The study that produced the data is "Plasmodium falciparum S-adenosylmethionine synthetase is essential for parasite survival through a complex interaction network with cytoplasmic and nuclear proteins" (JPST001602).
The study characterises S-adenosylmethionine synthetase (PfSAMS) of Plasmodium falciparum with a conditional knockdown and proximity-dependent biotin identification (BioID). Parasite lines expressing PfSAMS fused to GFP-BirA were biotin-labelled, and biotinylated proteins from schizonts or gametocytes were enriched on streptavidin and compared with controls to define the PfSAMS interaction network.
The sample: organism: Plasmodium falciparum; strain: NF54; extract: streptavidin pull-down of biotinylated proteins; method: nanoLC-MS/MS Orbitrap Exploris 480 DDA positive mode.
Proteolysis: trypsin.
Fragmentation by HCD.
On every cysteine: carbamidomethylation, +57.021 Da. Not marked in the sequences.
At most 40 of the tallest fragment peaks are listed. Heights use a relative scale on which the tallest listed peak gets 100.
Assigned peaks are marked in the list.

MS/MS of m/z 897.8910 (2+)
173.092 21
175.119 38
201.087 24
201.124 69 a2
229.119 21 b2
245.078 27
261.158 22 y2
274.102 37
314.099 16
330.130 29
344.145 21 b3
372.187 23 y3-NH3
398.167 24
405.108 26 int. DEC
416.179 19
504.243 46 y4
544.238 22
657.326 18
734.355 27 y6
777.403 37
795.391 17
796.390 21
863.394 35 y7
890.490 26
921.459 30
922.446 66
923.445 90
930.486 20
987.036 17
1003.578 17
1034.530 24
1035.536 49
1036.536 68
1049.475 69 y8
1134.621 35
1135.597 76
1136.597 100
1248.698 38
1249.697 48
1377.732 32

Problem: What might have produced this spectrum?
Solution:
- DIDECIWEMVDQNK (0.99)

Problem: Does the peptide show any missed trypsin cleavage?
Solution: Count: 0.

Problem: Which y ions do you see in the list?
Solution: y2, y4, y6, y7 and y8.